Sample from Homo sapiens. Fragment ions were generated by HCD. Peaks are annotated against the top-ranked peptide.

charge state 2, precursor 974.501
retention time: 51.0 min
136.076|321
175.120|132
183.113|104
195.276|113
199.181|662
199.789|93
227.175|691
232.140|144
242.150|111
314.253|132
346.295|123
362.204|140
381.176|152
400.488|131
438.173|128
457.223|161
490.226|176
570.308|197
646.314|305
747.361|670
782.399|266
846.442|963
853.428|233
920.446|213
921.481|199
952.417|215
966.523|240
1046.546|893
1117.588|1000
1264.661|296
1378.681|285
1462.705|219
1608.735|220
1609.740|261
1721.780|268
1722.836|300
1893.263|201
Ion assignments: 175.120 y1 | 232.140 y2 | 490.226 y4 | 646.314 y6 | 747.361 y7 | 846.442 y8 | 1046.546 y10 | 1117.588 y11 | 1264.661 y12 | 1378.681 y13 | 1608.735 y15 | 227.175 b2 | 570.308 b5 | 199.181 a2 | 1609.740 y15+i
Putative peptide: ILLDDNFASIVTGVEQ(deam)GR (99%)
Chemical formula: C85H138N22O30 | Calculated mass: 1946.9949 Da | Share of listed intensity explained: 63% | Cleavages seen: 12 of 17 | From protein: Potassium-transporting ATPase alpha chain 1 (ATP4A, P20648) | Protein positions: 760-777 | Neutral mass: 1946.987 Da | Stretches of unproven order: S9-I10, G13-V14, E15-Q16